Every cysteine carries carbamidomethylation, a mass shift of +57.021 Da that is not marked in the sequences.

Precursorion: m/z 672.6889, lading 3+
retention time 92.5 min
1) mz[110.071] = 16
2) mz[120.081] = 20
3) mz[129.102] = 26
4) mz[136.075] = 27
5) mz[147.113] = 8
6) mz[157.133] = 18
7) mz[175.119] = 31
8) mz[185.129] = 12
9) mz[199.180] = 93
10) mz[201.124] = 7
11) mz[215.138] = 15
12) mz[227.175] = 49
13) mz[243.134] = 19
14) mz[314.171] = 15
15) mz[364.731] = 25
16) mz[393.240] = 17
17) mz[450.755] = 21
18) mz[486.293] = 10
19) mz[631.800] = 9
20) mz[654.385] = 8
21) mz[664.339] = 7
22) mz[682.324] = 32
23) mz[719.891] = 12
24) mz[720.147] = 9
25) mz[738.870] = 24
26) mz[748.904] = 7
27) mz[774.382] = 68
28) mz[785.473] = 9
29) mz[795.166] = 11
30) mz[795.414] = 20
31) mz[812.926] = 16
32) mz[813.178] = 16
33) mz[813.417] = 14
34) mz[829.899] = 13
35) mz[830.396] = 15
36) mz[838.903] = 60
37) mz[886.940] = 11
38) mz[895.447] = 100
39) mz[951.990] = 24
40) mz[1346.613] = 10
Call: ILLEALTCSDDRNLLNR (confident)
Elemental formula: C84H146N26O29S; Matched intensity: 72%; Cleavages seen: 10 of 16; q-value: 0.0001; Taxon: Homo sapiens; Observed mass: 2015.045 Da; Order not fixed by the main ion series: C8-D10, R12-N16
Peaks accounted for:
157.133 → internal AL-CO
175.119 → y1
185.129 → internal AL
199.180 → a2
215.138 → internal LT
227.175 → b2
243.134 → internal LE
314.171 → internal LEA
393.240 → y6++
450.755 → y7++
631.800 → y10++
682.324 → y11++
738.870 → y12++
774.382 → y13++
785.473 → y6
829.899 → y14-H2O++
830.396 → y14-NH3++
838.903 → y14++
886.940 → y15-NH3++
895.447 → y15++
951.990 → y16++
1346.613 → y11-NH3

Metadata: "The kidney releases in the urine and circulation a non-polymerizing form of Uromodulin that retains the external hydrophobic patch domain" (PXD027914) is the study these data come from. The sample is from Homo sapiens. Immunoprecipitation with anti-THP+EHP antibody; urea denaturation, TCEP reduction, chloroacetamide alkylation, PNGase F deglycosylation, trypsin/LysC or chymotrypsin digestion, C18 cleanup; Orbitrap Fusion Lumos (CID or EThcD) or Exploris 480 with FAIMS. Conditions of this sample: material: urine; method: Orbitrap Exploris 480, FAIMS 3 compensation voltages, 180 min gradient. Proteolysis: trypsin. Spectra were acquired by HCD fragmentation.